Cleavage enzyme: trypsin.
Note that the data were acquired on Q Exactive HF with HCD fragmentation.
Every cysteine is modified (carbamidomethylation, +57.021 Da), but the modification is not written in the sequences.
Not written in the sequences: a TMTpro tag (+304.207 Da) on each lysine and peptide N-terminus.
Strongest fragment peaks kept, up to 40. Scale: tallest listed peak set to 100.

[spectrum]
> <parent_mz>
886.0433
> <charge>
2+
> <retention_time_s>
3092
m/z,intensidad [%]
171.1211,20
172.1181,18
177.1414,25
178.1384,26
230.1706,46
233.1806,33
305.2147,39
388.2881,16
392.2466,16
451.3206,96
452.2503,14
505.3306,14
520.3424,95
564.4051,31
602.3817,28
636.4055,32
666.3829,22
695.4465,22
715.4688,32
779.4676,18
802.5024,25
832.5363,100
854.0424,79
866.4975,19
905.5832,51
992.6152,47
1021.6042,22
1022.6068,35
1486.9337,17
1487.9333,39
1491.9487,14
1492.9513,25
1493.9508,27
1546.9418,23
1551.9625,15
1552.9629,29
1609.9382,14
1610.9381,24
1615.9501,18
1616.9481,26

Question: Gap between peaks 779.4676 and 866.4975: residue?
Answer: A gap of 87.0299 fits serine (S), residue mass 87.0320.

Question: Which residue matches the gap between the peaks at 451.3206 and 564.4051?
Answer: They sit 113.0845 apart, and that matches leucine or isoleucine (L/I) (residue mass 113.0841).

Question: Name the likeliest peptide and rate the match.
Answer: M[+15.9949]TLISPLMLK
Posterior probability: 99%
Runners-up: none

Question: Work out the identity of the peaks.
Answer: 305.2147 is whole tag; 451.3206 is y1; 452.2503 is b1; 564.4051 is y2; 602.3817 is b3-CH4SO; 666.3829 is b3; 695.4465 is y3; 715.4688 is b4-CH4SO; 779.4676 is b4; 802.5024 is b5-CH4SO; 854.0424 is prec-CH4SO++; 866.4975 is b5; 905.5832 is y5; 992.6152 is y6

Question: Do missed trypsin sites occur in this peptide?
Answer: Missed sites: 0.

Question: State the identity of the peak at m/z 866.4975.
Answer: That peak, m/z 866.4975, is b5: the first 5 residues (MTLIS), charge 1+.